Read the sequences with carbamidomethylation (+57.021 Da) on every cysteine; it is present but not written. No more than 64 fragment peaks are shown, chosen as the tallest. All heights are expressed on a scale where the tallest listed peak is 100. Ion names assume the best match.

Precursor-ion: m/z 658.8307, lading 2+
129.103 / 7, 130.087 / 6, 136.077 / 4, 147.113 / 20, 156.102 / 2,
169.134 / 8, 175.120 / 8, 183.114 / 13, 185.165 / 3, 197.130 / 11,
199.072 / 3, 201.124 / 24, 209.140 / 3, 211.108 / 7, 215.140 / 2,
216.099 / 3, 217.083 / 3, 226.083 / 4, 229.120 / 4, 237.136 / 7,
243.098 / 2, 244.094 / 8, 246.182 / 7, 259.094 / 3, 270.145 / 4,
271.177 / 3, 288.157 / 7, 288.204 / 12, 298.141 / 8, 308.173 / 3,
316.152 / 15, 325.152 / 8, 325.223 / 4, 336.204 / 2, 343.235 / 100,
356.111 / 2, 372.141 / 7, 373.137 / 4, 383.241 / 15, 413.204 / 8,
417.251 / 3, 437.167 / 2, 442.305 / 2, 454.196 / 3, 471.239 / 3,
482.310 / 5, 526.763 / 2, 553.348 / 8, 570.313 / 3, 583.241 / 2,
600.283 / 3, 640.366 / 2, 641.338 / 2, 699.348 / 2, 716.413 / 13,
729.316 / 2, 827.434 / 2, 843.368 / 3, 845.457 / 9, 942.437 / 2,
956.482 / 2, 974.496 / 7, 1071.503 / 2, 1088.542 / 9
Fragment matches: y1 +K (147.113), y2 +V (246.182), y3 +H (383.241), y4 +V (482.310), y5 +A (553.348), y6 +Y (716.413), y7 +E (845.457), y8 +E (974.496), y9 +N (1088.542), b2 +EV (229.120), y1-H2O (129.103), y1-NH3 (130.087), y8-H2O (956.482), y9-NH3 (1071.503), b2-H2O (211.108), b3-H2O (325.152), b4-H2O (454.196), b5-H2O (583.241), a2 (201.124), AVH internal (308.173), VHV internal (336.204), NEE internal (373.137), YAVH internal (471.239), Imm-Y (136.077)
Shortlist:
#1 EVNEEYAVHVK 0.99
Elemental formula: C58H89N15O20
Calculated monoisotopic mass: 1315.6408 Da
Error: +4.6 ppm
Bonds covered: 9 of 10
Observed mass: 1315.647 Da
Residues the ladder does not order: E1-V2

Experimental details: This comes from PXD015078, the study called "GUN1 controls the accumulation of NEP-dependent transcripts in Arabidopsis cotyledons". The biological source of the sample is Arabidopsis thaliana. Sample conditions: strain: Col-0; genotype: wild type; material: seedlings (cotyledons); treatment: lincomycin; time: 6 days after sowing; extract: soluble protein fraction. Proteolytic enzyme: trypsin. For these measurements the instrument was Q Exactive.